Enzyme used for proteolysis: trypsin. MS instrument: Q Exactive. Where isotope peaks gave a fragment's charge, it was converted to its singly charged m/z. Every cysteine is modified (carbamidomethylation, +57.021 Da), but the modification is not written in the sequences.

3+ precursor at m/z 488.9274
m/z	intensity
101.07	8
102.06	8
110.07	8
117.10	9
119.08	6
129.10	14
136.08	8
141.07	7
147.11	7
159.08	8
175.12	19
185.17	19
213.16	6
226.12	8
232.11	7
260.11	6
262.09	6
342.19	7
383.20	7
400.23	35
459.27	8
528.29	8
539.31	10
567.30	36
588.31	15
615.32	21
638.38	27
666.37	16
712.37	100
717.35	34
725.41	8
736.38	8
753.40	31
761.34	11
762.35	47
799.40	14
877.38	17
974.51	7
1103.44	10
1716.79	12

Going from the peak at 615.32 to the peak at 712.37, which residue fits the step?
A difference of 97.05 is observed; it matches proline (P), residue mass 97.05.

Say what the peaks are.
y1 +R	175.12
y3 +PQ	400.23
y4 +Q	528.29
y5 +S	615.32
y6 +P	712.37
y7 +S	799.40
b3 +ANR	342.19
b5 +PQ	567.30
b6 +V	666.37
b7 +S	753.40
y3-NH3	383.20
b7-NH3	736.38
a5	539.31
a6	638.38
a7	725.41
internal PQ	226.12
imm(Q)	101.07

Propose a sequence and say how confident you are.
ANRPQVSPSQPQR
Assignment confidence: 99%

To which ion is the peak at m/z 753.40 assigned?
m/z 753.40: b7, the first 7 residues (ANRPQVS), charge 1+.

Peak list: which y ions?
y1, y3, y4, y5, y6 and y7.

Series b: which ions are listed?
b3, b5, b6 and b7.

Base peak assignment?
m/z 712.37 is due to y6, that is, the last 6 residues (PSQPQR), charge 1+.